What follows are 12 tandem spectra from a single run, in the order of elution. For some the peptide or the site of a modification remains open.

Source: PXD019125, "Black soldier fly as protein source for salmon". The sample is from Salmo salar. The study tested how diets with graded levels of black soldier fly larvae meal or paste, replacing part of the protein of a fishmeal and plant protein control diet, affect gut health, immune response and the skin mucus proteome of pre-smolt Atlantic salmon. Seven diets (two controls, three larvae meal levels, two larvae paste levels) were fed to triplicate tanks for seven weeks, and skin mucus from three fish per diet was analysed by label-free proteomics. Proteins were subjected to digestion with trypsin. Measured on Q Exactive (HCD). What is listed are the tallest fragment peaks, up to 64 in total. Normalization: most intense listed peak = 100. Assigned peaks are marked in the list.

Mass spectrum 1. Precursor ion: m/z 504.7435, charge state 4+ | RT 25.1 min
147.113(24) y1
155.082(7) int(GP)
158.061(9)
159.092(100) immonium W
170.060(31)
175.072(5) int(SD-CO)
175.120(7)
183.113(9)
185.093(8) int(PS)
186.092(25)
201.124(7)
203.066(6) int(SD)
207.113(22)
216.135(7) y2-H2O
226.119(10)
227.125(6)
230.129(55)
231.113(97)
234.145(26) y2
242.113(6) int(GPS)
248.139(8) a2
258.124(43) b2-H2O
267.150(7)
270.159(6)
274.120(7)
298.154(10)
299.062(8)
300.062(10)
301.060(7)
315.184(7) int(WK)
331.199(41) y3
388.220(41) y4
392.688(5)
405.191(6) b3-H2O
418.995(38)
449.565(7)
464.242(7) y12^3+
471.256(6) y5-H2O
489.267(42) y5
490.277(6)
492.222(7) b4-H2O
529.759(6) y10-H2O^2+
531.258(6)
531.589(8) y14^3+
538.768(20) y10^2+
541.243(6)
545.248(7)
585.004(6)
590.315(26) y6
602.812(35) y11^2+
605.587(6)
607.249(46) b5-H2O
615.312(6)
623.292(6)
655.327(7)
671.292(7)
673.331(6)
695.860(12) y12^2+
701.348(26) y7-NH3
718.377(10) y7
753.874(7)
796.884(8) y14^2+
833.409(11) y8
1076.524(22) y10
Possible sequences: {"QFFSDWKDKDQTTGPSK via the M+1 peak": 0.99}
Modified residues: none
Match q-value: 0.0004
Measured neutral mass: 2014.945 Da (M+1 peak)

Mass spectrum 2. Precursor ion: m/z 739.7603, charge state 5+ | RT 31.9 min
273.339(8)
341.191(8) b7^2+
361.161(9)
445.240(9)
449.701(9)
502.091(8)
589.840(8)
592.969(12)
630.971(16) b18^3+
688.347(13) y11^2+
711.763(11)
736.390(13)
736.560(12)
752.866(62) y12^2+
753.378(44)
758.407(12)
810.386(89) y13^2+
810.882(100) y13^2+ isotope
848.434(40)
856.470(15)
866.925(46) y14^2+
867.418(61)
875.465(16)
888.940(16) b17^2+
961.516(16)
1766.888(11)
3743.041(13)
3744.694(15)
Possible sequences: {"SVKTGAHLVSTHNAEEN(+0.98)NALDEFTQWSSRPNPR via the M+1 peak": 0.25, "SVKTGAHLVSTHN(+0.98)AEENNALDEFTQWSSRPNPR via the M+1 peak": 0.20, "SVKTGAHLVSTHNAEENNALDEFTQWSSRPNPR via the M+2 peak": 0.10}
Measured neutral mass: 3693.765 Da (M+1 peak)

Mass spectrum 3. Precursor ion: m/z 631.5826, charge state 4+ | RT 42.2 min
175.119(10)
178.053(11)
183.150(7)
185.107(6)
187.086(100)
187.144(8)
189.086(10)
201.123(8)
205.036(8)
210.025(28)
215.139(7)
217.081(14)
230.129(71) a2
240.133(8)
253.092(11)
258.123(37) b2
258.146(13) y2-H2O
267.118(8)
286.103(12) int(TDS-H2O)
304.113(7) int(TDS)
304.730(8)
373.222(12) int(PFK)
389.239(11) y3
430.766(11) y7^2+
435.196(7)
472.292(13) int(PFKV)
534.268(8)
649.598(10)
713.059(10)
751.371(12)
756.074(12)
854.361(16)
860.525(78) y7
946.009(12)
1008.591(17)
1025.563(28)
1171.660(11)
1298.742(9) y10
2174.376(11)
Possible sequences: {"AWTDSAVQHDIKYFPFKVIEK via the M+1 peak": 0.90}
Modified residues: none
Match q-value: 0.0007
Measured neutral mass: 2522.301 Da (M+1 peak)

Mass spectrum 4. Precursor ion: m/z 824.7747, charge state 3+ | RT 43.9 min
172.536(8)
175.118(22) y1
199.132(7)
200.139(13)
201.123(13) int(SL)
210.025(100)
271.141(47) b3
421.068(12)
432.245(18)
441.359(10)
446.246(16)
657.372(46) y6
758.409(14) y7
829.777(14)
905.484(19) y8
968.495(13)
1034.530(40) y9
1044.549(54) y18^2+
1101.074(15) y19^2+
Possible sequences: {"GVNIGALNRDLKWEFTPGQSLR via the M+1 peak": 0.90}
Modified residues: none
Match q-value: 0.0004
Measured neutral mass: 2471.302 Da (M+1 peak)

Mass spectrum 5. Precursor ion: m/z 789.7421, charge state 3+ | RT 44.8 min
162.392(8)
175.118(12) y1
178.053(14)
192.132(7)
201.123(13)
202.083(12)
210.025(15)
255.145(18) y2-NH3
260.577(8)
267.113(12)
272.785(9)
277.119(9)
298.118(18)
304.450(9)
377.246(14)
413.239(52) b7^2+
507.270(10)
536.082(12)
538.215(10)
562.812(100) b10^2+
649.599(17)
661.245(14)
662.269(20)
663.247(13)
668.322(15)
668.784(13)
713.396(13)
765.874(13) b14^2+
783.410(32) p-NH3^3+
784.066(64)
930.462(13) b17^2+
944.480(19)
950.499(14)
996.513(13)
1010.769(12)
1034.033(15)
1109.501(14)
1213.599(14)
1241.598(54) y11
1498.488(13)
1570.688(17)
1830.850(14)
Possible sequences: {"RGQVLRDIADEYGGVMVSFPR via the M+2 peak": 0.90}
Modified residues: none
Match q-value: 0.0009
Measured neutral mass: 2366.204 Da (M+2 peak)

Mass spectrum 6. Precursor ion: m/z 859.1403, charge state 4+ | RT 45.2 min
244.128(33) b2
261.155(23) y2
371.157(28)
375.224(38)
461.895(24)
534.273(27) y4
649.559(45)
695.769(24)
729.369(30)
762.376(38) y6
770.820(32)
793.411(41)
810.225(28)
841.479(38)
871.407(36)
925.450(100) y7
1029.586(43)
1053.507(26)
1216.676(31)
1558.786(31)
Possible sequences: {"KDGPFASC(+57.02)HKVLDPGMFMDNC(+57.02)VYDIC(+57.02)INK via the M+2 peak": 0.60}
Measured neutral mass: 3432.532 Da (M+2 peak)

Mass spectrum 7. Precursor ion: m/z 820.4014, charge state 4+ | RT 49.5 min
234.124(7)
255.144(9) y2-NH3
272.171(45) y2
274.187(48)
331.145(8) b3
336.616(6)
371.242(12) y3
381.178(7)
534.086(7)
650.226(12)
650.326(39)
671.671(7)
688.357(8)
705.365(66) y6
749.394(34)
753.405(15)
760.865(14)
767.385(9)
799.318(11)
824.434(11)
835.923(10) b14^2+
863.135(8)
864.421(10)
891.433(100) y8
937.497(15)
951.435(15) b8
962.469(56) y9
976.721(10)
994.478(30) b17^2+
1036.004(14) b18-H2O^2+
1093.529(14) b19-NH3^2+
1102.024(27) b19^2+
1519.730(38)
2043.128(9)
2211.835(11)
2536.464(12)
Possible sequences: {"MAQKDFVMLNLIHETTDTNLAADGNYVPR via the M+1 peak": 0.75, "MAQKDFVMLNLIHETTDTN(+0.98)LAADGNYVPR": 0.10}
Species: Salmo salar
Measured neutral mass: 3277.576 Da (M+1 peak)

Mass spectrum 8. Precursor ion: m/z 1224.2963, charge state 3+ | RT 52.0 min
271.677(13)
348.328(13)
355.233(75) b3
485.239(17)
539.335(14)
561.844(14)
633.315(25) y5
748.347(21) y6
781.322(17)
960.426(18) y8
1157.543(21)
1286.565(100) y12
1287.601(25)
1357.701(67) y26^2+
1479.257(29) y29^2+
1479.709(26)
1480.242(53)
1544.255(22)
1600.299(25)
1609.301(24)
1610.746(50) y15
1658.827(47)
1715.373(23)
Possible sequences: {"LQIVEEGGEPEAIINALGPKPNIPAGTPDDETVER via the M+2 peak": 0.60}
Measured neutral mass: 3669.867 Da (M+2 peak)

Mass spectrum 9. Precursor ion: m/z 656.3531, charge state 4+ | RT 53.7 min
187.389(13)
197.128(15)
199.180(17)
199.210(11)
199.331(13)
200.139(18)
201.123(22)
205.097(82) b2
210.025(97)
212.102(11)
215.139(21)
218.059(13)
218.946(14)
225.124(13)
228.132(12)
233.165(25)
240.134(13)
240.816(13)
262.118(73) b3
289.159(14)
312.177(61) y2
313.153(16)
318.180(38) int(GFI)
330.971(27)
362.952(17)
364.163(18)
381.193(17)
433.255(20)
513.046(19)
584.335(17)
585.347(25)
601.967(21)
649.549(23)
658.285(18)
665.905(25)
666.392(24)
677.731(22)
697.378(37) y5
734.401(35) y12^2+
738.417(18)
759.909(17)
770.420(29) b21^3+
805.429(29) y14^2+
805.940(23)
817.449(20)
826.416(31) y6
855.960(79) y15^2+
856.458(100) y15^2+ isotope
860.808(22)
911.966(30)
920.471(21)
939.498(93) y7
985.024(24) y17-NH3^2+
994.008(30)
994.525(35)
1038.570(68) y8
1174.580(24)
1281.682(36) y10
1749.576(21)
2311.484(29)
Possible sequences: {"GFGFILFQTAASVDKVLEQKEHR via the M+2 peak": 0.95}
Modified residues: none
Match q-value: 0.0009
Measured neutral mass: 2621.383 Da (M+2 peak)

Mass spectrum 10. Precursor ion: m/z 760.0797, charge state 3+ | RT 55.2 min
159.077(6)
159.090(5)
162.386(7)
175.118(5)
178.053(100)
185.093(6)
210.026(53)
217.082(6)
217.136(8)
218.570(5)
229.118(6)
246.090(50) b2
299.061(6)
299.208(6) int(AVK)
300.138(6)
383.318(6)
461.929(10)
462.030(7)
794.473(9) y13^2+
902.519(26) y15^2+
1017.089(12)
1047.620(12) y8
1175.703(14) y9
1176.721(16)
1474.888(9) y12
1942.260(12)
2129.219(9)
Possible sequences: {"MNVESEIEAVKEELIFLRK via the M+1 peak": 0.90}
Modified residues: none
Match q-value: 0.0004
Species: Salmo salar
Measured neutral mass: 2277.217 Da (M+1 peak)

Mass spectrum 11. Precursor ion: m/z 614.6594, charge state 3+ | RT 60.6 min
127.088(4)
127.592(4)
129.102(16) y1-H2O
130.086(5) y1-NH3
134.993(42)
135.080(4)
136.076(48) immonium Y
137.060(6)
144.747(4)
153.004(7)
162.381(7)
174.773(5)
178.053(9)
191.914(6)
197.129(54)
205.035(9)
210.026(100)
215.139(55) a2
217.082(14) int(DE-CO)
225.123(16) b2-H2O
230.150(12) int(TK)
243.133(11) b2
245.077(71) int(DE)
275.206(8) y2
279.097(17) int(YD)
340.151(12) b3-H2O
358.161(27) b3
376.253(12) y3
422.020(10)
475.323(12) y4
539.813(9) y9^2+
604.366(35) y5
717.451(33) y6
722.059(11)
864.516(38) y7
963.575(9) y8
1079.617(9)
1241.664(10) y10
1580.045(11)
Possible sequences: {"ELDELYDVFLEVTKK via the M+1 peak": 0.99}
Modified residues: none
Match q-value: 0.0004
Measured neutral mass: 1840.956 Da (M+1 peak)

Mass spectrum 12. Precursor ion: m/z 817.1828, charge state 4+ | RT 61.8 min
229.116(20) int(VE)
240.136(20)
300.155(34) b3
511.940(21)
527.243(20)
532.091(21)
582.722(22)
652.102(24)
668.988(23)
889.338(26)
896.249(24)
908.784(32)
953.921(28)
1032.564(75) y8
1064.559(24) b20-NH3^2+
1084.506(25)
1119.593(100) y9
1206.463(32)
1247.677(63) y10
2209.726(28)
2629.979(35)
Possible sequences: {"AVEVEPSAAFLNTNDVFVLKSPNTVFLWR via the M+2 peak": 0.55}
Measured neutral mass: 3264.702 Da (M+2 peak)